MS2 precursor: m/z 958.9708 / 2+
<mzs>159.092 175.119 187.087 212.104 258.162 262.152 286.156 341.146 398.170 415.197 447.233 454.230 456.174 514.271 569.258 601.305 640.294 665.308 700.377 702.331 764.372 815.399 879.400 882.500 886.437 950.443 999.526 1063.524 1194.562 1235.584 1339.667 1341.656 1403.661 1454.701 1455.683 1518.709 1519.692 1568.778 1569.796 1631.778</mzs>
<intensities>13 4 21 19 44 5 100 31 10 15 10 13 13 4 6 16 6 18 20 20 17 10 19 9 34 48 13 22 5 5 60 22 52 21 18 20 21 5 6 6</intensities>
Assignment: VWIDPNEIADVAM[Oxidation]ANSR [almost certain]
Calculated monoisotopic mass: 1915.9098 Da
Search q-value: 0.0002
Source protein: Large ribosomal subunit protein eL19 (rpl19, P14329)
Species: Dictyostelium discoideum
Residues whose order the peaks leave open: V1-W2, P5-E7, A12-M13, A14-N15
Fragment annotation: 159.092 is imm. W, 175.119 is y1+, 212.104 is int PN, 258.162 is a2+, 262.152 is y2+, 286.156 is b2+, 341.146 is int PNE, 415.197 is int WID, 447.233 is y4+, 454.230 is int PNEI, 456.174 is int DPNE, 514.271 is b4+, 601.305 is y6-CH4SO+, 640.294 is int PNEIAD, 665.308 is y6+, 700.377 is y7-CH4SO+, 702.331 is y13++, 764.372 is y7+, 815.399 is y8-CH4SO+, 879.400 is y8+, 886.437 is y9-CH4SO+, 950.443 is y9+, 999.526 is y10-CH4SO+, 1063.524 is y10+, 1235.584 is b11-NH3+, 1339.667 is y13-CH4SO+, 1403.661 is y13+, 1454.701 is y14-CH4SO+, 1518.709 is y14+, 1631.778 is y15+

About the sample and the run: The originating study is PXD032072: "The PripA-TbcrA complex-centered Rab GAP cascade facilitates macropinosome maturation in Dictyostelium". Organism(s): Dictyostelium discoideum. Proteins were digested with trypsin. Spectra from Q Exactive, fragmentation method HCD.